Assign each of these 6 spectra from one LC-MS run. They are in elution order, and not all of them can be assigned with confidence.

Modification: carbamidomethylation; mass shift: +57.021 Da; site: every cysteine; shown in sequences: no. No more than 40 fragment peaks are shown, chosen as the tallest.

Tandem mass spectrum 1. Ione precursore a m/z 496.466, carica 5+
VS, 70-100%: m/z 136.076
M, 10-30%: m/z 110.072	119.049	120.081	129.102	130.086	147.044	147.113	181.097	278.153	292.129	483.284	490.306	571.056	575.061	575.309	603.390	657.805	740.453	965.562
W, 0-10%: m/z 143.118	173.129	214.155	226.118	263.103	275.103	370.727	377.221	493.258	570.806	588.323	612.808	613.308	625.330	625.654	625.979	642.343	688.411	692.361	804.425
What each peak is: imm. H 110.07; y1-H2O+ 129.10; y1-NH3+ 130.09; imm. Y 136.08; y1+ 147.11; internal PQ 226.12; b2-NH3+ 275.10; y2+ 278.15; b2+ 292.13; y6++ 370.73; y3+ 377.22; y8++ 483.28; y4+ 490.31; y5+ 603.39; internal PQHLLV 688.41; b12++ 692.36; y6+ 740.45; y8+ 965.56
Peptide candidates:
  YQLSIHKNPNTSEPQHLLVMK picked at isotope +1 | 90%
Modified residues: none
Monoisotopic mass: 2476.2897 Da
Source protein: Sodium/potassium-transporting ATPase subunit alpha-1 (ATP1A1, P05023)
Order not fixed by the main ion series: Y1-Q2, L3-S12, P14-Q15

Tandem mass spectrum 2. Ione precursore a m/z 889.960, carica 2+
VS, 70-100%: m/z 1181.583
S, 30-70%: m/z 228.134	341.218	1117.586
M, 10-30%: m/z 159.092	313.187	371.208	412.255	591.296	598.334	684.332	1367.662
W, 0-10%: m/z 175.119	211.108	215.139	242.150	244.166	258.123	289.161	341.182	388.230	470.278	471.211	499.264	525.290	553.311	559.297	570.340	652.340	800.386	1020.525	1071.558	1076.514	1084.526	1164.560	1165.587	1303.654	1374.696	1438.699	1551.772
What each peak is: imm. W 159.09; y1+ 175.12; b2-NH3+ 211.11; b2+ 228.13; internal QL 242.15; internal AW 258.12; y2+ 289.16; internal QLA 313.19; b3+ 341.22; internal LAW 371.21; y3+ 388.23; b4+ 412.26; internal QLAW 499.26; y4+ 525.29; y10-CH4SO++ 559.30; a5+ 570.34; y10++ 591.30; b5+ 598.33; y11-CH4SO++ 652.34; y11++ 684.33; y6+ 800.39; y9+ 1084.53; y10-CH4SO+ 1117.59; y10-NH3+ 1164.56; y10+ 1181.58; y11+ 1367.66; y12-CH4SO+ 1374.70; y12+ 1438.70; y13+ 1551.77
Peptide candidates:
  VQLAWPGNIM(+15.99)QHVNR | 99%
Modified residues: oxidation on M10
Monoisotopic mass: 1777.9046 Da
Source protein: Alpha-N-acetylneuraminate alpha-2,8-sialyltransferase ST8SIA3 (ST8SIA3, O43173)
Order not fixed by the main ion series: V1-Q2, G7-I9, M10-Q11

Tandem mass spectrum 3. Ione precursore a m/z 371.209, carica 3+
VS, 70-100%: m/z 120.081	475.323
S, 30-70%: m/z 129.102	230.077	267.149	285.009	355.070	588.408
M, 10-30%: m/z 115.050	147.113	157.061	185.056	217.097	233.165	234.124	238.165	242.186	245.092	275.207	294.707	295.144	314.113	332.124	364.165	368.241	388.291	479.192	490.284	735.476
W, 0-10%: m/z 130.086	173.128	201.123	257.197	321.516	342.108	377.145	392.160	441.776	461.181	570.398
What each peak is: imm. F 120.08; y1-H2O+ 129.10; y1-NH3+ 130.09; y1+ 147.11; internal LS-CO 173.13; internal LS 201.12; b2+ 230.08; y4++ 238.17; internal LK 242.19; y2-H2O+ 257.20; internal FF-CO 267.15; y2+ 275.21; y5++ 294.71; internal FF 295.14; y6++ 368.24; b3+ 377.15; y3+ 388.29; y7++ 441.78; y4+ 475.32; y8-H2O++ 490.28; y5-H2O+ 570.40; y5+ 588.41; y6+ 735.48
Peptide candidates:
  NN(+0.98)FFLSLKK | 50%
  N(+0.98)NFFLSLKK | 50%
Source protein: Alpha-N-acetylneuraminate alpha-2,8-sialyltransferase ST8SIA3 (ST8SIA3, O43173)

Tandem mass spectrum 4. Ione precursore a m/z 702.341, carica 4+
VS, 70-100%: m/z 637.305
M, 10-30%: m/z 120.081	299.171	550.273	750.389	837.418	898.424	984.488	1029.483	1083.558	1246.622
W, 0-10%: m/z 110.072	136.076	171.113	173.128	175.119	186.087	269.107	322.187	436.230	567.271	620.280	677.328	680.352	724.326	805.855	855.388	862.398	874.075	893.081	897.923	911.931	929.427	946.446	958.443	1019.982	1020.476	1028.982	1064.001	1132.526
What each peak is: imm. H 110.07; imm. F 120.08; imm. Y 136.08; b2+ 171.11; y1+ 175.12; internal GQ 186.09; internal MH 269.11; b3+ 299.17; y2+ 322.19; y3+ 436.23; y4+ 550.27; y5-NH3+ 620.28; y5+ 637.31; b6+ 680.35; y6+ 750.39; y7+ 837.42; b14++ 862.40; y22+++ 898.42; b15++ 911.93; b8+ 958.44; y8+ 984.49; b17-H2O++ 1019.98; b17-NH3++ 1020.48; b17++ 1028.98; b17++ 13C 1029.48; y17++ 1064.00; y9+ 1083.56; y18++ 1132.53; y10+ 1246.62
Peptide candidates:
  IGQLMHYDYSSHKYVFSISNNFR | 99%
Modified residues: none
Monoisotopic mass: 2805.3333 Da
Source protein: Alpha-N-acetylneuraminate alpha-2,8-sialyltransferase ST8SIA3 (ST8SIA3, O43173)
Order not fixed by the main ion series: L4-M5, Y7-D8, Y9-K13

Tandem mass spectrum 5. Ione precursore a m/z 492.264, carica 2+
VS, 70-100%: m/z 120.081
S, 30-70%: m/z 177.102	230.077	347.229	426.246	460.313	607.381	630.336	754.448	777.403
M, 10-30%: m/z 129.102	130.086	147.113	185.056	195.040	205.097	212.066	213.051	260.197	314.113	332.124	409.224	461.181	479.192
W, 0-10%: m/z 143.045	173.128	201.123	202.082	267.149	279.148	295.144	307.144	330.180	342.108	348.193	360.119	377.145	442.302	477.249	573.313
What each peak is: imm. F 120.08; y1-H2O+ 129.10; y1-NH3+ 130.09; y1+ 147.11; internal LS-CO 173.13; internal LS 201.12; a2+ 202.08; b2-H2O+ 212.07; b2-NH3+ 213.05; b2+ 230.08; y2+ 260.20; internal FF-CO 267.15; internal FF 295.14; internal FLS-H2O 330.18; y3+ 347.23; internal FLS 348.19; b3-NH3+ 360.12; b3+ 377.15; y4-H2O+ 442.30; y4+ 460.31; y5+ 607.38; y6+ 754.45
Peptide candidates:
  N(+0.98)NFFLSLK | 80%
  NN(+0.98)FFLSLK | 15%
Source protein: Alpha-N-acetylneuraminate alpha-2,8-sialyltransferase ST8SIA3 (ST8SIA3, O43173)

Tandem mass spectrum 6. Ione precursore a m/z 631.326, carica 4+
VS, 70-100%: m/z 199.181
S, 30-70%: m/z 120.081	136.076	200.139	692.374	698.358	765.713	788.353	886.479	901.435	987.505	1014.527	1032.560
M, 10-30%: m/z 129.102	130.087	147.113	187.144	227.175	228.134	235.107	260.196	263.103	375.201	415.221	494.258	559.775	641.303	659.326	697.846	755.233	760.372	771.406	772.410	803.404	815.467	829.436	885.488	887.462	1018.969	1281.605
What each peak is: imm. F 120.08; y1-H2O+ 129.10; y1-NH3+ 130.09; imm. Y 136.08; y1+ 147.11; a2+ 199.18; internal NI-CO 200.14; b2+ 227.18; internal NI 228.13; y2+ 260.20; y8++ 415.22; y10++ 494.26; y11++ 559.78; y12++ 641.30; y7+ 692.37; y13++ 697.85; y19+++ 698.36; y21+++ 765.71; y22+++ 803.40; y8+ 829.44; b8+ 901.44; y10+ 987.51; b9+ 1014.53; y12+ 1281.61
Peptide candidates:
  LLSDDRSNILIYMTGHGGNGFLK picked at isotope +1 | 90%
Modified residues: none
Monoisotopic mass: 2520.2795 Da
Source protein: GPI-anchor transamidase (PIGK, Q92643)
Order not fixed by the main ion series: S3-D4, D5-N8, T14-G15, G17-F21

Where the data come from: Origin (species): Homo sapiens. Digestion of the proteins employed trypsin. The data were collected using HCD fragmentation.